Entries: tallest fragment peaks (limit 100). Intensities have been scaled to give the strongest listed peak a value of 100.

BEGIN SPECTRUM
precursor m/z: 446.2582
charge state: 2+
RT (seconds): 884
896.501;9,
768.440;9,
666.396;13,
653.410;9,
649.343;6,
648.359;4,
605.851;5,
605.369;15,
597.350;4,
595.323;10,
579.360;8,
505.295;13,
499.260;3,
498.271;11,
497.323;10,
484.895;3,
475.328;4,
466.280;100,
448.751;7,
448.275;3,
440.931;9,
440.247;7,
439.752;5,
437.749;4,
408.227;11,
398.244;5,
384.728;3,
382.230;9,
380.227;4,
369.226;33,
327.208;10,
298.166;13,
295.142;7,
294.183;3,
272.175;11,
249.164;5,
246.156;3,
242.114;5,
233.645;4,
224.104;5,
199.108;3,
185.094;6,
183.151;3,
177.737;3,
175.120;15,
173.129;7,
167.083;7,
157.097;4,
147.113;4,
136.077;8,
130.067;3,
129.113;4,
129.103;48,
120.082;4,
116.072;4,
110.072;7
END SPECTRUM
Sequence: AGPSLPPPR, very strong, 99%
Modifications: none; Calculated mass: 890.4974 Da; Precursor error: +5.0 ppm; Matched intensity: 43%; Cleavages seen: 7 of 8; Protein match: Protein-glutamate methylesterase/protein-glutamine glutaminase (cheB, A0A1M6K171); Location: 147-155; Measured neutral mass: 890.502 Da
Ions assigned: y1 = 175.120; y2 = 272.175; y3 = 369.226; y4 = 466.280; y4++ = 233.645; y5 = 579.360; y6 = 666.396; y7++ = 382.230; b4-H2O = 295.142; b5-H2O = 408.227; prec-NH3++ = 437.749; int(GPS-H2O) = 224.104; int(GPS) = 242.114; imm(R) = 129.113

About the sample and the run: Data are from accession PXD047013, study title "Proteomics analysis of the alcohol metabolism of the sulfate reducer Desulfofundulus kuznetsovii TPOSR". The material is from Desulfofundulus sp. TPOSR. Proteolytic enzyme: trypsin. Mass spectrometer: Orbitrap Exploris 480. Fragmentation method: HCD.